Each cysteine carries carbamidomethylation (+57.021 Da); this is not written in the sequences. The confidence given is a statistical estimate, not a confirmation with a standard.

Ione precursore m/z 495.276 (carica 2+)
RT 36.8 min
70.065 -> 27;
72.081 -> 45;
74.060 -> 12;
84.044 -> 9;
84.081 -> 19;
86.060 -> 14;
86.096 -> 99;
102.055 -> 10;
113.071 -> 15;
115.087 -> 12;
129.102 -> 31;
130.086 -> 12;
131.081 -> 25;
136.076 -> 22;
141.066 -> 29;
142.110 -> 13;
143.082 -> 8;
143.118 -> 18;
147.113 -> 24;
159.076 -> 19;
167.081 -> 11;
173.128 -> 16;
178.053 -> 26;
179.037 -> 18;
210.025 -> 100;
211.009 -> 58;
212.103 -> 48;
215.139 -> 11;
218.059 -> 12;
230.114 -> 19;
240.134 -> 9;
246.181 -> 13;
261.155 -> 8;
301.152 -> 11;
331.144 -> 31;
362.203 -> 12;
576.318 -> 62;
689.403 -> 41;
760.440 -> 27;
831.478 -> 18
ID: GTAALGCLVK - 99%
Modifications: only the fixed ones
Formula: C42H76N12O13S
Share of listed intensity explained: 61%
Backbone bonds with an ion: 6 of 9
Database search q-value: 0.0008
Measured neutral mass: 988.537 Da
Residues whose order the peaks leave open: G1-T2, G6-L8
What each peak is: 72.081: immonium V; 74.060: immonium T; 84.081: immonium K-NH3; 86.096: immonium L/I; 115.087: int. AA-CO; 129.102: y1-H2O; 130.086: y1-NH3; 131.081: a2; 141.066: b2-H2O; 143.082: int. AA; 147.113: y1; 159.076: b2; 212.103: b3-H2O; 218.059: int. GC; 230.114: b3; 246.181: y2; 301.152: b4; 331.144: int. LGC; 576.318: y5; 689.403: y6; 760.440: y7; 831.478: y8

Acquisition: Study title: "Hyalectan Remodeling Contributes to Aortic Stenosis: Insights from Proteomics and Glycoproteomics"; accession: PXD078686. The sample was prepared from Homo sapiens. The sample: material: aortic valve leaflet; extract: 4 M guanidine hydrochloride extract (core matrisome), deglycosylated. The digestion used trypsin. Setup: Q Exactive HF, HCD.